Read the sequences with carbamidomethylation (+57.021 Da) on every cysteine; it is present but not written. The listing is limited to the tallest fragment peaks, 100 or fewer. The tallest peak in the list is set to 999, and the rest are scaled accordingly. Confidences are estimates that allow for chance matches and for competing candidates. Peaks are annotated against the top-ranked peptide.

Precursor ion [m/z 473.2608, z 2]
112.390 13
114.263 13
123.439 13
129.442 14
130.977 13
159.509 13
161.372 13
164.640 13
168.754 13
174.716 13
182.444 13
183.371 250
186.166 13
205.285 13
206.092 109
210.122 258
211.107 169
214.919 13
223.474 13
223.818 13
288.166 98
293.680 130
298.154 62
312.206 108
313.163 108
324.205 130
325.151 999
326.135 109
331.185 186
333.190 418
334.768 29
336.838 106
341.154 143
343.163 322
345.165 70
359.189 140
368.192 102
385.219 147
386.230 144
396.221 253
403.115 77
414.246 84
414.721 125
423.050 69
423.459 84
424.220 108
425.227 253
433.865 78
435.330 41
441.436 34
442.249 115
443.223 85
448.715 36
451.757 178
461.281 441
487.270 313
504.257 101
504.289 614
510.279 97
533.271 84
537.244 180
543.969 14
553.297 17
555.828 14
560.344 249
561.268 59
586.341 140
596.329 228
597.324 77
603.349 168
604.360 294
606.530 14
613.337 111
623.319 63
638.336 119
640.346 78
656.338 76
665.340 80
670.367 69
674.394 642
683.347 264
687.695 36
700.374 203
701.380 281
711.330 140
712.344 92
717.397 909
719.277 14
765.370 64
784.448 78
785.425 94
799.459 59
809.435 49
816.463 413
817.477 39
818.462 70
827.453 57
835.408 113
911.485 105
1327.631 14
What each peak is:
333.190 → y2 +WK
504.289 → y3 +K[+43.0058]
603.349 → y4 +V
717.397 → y5 +N
816.463 → y6 +V
343.163 → b3 +EVN
613.337 → b5 +VK[+43.0058]
487.270 → y3-NH3
586.341 → y4-NH3
700.374 → y5-NH3
211.107 → b2-H2O
325.151 → b3-H2O
326.135 → b3-NH3
424.220 → b4-H2O
385.219 → int(NVK[+43.0058])
Likeliest peptide: EVNVK[+43.0058]WK (prob. 0.55); else EVNVKWK[+43.0058] (prob. 0.35)

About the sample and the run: Protease for the digest: trypsin. Instrument used: maXis.